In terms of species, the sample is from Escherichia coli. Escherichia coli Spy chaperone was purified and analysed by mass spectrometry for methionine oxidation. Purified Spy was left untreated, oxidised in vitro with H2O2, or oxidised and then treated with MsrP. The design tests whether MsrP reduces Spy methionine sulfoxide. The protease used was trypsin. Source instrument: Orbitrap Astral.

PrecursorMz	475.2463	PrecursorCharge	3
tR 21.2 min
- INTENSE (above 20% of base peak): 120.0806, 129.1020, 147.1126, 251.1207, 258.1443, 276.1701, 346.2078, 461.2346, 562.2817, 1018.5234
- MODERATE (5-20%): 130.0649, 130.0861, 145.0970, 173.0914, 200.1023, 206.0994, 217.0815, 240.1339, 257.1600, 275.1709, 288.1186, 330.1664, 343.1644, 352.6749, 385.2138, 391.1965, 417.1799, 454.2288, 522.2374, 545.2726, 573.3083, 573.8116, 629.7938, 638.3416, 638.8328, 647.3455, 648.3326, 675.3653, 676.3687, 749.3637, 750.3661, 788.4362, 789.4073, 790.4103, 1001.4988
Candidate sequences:
1) MFKDLNLTDAQK - almost certain
Calculated mass: 1422.7177 Da
Intensity explained: 70%
Backbone bonds with an ion: 9 of 11
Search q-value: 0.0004
Protein match: Periplasmic chaperone Spy (spy, Q8XDZ4)
Position in protein: 51-62
Species: Escherichia coli
Neutral mass: 1422.717 Da
Order not shown by the fragments: M1-F2, K3-D4
Labelled peaks:
* 120.0806 = imm. F
* 129.1020 = y1-H2O
* 130.0861 = y1-NH3
* 147.1126 = y1
* 200.1023 = internal AQ
* 217.0815 = internal TD
* 251.1207 = a2
* 257.1600 = y2-H2O
* 258.1443 = y2-NH3
* 275.1709 = y2
* 276.1701 = internal FK
* 288.1186 = internal TDA
* 330.1664 = internal LTD
* 346.2078 = y3
* 391.1965 = internal FKD
* 461.2346 = y4
* 522.2374 = b4
* 562.2817 = y5
* 573.3083 = y10++
* 573.8116 = y10++ isotope
* 675.3653 = y6
* 749.3637 = b6
* 789.4073 = y7